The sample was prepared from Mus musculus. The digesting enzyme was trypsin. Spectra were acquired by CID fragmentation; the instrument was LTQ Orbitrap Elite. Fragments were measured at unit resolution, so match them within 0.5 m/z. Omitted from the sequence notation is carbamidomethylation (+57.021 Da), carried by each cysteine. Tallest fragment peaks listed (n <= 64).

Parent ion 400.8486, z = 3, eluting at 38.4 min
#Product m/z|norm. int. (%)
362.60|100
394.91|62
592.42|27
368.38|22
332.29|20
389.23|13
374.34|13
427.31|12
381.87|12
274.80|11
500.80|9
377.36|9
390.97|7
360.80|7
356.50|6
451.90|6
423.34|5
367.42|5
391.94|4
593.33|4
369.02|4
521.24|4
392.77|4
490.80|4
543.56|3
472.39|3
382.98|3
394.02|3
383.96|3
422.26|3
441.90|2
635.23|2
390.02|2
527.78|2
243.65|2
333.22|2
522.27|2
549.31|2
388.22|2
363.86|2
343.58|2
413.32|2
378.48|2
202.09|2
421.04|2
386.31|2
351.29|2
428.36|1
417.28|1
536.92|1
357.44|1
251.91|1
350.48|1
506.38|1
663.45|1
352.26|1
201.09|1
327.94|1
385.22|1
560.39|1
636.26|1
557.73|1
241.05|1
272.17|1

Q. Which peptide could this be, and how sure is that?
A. QQS[+79.9663]GELSMLK [probable]; QQSGELS[+79.9663]MLK [unlikely]
Same sequence; the site is what is uncertain.

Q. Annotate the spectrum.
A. 360.80 y6^2; 362.60 b6^2; 368.38 precursor-98^3; 374.34 y3-17; 389.23 y7^2; 394.91 precursor-18^3; 422.26 b8-98^2

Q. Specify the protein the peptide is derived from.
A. Forkhead-associated domain-containing protein 1 (Fhad1, A6PWD2), residues 1021 to 1030.

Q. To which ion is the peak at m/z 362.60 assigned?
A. The ion observed at m/z 362.60 is b6^2. It represents the first 6 residues (QQSGEL), charge 2+.

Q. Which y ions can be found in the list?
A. y6 and y7.

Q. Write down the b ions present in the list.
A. b6.